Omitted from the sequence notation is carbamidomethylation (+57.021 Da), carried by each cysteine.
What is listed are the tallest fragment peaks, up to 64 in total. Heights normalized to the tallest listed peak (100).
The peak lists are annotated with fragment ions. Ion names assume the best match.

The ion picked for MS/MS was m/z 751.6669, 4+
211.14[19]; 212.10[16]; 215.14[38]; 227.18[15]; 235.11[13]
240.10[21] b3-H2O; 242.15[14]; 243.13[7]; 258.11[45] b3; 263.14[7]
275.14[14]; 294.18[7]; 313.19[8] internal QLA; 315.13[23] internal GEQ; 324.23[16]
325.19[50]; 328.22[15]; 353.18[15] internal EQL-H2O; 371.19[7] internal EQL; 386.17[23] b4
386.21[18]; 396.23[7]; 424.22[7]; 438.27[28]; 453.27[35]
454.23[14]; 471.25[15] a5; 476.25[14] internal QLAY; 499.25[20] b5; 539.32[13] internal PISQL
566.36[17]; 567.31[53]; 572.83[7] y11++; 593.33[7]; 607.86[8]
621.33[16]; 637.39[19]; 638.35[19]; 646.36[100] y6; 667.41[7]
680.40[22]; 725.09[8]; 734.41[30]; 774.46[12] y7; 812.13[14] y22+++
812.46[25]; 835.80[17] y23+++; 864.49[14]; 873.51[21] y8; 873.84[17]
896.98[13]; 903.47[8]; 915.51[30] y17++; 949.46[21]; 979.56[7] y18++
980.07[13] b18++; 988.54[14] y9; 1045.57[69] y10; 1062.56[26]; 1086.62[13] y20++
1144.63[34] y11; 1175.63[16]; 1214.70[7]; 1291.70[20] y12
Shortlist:
  AGEQLAYVTLKPISQLFVGDVKPPSFAK 99%
Modifications: none; Molecular formula: C141H223N33O39; Calculated mass: 3002.6481 Da; Explained intensity: 45%; Bond coverage: 14 of 27; Organism: Myxococcus xanthus; Precursor neutral mass: 3002.638 Da; Order not shown by the fragments: A1-E3, Y7-V8, T9-L10, P12-L16, P23-K28

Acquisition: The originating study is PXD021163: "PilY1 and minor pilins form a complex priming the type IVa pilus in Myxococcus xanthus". Origin (species): Myxococcus xanthus DK 1622. Recorded for this sample: strain: DK1622 derivative. The enzyme used for digestion was trypsin. The spectra were recorded on Q Exactive.